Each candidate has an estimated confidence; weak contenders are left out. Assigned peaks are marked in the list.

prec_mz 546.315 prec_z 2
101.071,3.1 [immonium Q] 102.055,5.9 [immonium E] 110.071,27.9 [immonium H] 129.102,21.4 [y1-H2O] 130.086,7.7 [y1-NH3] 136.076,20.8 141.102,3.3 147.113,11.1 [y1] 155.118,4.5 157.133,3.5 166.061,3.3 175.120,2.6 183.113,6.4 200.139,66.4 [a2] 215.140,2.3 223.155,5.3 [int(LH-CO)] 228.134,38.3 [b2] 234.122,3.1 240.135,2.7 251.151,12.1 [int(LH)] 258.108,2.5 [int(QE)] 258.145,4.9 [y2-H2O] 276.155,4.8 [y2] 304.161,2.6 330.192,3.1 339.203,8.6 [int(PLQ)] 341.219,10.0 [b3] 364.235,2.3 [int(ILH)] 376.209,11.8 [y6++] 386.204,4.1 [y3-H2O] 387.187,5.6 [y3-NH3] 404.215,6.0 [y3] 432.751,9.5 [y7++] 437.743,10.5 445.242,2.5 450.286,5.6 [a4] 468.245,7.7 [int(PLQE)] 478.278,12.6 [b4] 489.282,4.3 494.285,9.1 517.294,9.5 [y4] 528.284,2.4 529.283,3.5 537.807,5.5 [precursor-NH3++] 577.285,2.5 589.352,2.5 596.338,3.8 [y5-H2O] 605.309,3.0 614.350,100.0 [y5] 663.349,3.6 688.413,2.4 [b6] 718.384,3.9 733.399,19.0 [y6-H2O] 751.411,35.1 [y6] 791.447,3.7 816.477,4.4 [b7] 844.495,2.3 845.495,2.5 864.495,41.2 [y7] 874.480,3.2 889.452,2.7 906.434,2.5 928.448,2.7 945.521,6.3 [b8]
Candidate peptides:
1) NILHPLQEK, probability 99%
Theoretical neutral mass: 1090.6135 Da | Matched intensity: 81% | Backbone bonds with an ion: 7 of 8 | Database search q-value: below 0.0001 | Protein: RmuC-domain protein (Celly_0157, F0RGG7) | Position in protein: 133-141 | Measured neutral mass: 1090.615 Da | Order taken from the database: N1-I2

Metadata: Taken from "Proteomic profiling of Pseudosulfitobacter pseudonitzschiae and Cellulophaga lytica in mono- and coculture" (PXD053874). Species listed for the study: Cellulophaga lytica and Pseudosulfitobacter pseudonitzschiae. Experimental condition: material: cells from agar colonies; medium: RMAR agar (1.2% agar). enzyme=trypsin. These are HCD spectra acquired on Orbitrap Exploris 480.